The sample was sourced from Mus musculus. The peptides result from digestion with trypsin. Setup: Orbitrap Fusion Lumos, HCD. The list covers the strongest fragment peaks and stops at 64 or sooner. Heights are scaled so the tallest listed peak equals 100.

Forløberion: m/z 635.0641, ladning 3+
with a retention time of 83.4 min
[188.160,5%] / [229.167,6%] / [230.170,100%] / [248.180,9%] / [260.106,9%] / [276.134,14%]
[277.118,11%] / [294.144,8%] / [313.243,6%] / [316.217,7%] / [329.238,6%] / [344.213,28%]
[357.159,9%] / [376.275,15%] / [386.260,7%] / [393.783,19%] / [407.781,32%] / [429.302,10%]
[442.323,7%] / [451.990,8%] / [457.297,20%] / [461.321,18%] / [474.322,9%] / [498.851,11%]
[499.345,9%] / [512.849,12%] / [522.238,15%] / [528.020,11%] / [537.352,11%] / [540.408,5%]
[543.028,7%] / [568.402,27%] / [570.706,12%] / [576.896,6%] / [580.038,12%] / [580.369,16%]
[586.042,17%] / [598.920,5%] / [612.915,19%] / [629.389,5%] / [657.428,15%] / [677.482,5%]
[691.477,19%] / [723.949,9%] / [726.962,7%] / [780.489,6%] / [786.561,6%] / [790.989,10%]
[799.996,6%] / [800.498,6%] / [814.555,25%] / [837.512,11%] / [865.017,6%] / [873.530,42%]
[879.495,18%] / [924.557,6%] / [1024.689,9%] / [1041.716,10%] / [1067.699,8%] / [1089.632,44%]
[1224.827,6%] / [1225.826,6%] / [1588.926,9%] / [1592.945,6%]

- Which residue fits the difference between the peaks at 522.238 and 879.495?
  Here the gap is 357.257, a match for lysine (K) with a TMT 6/10/11-plex tag with its residue mass of 357.258.

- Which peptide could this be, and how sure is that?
  [TMT6plex]-NLK[TMT6plex]PIK[TMT6plex]PMQF - confident

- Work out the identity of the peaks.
  230.17 cleaved tag | 276.13 y2-H2O | 277.12 y2-NH3 | 294.14 y2 | 316.22 a1 | 344.21 b1 | 357.16 int(PMQ) | 407.78 b3(2+) | 429.30 a2 | 457.30 b2 | 512.85 b5(2+) | 522.24 y4 | 568.40 int(LK[TMT6plex]P) | 629.39 precursor-NH3(3+) | 691.48 b6(2+) | 723.95 y8(2+) | 780.49 y9(2+) | 786.56 a3 | 814.56 b3 | 879.50 y5 | 924.56 int(PIK[TMT6plex]PMQ) | 1024.69 b5 | 1089.63 y7

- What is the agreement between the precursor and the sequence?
  m/z calculated: 635.0651. Resulting error: -1.5 ppm.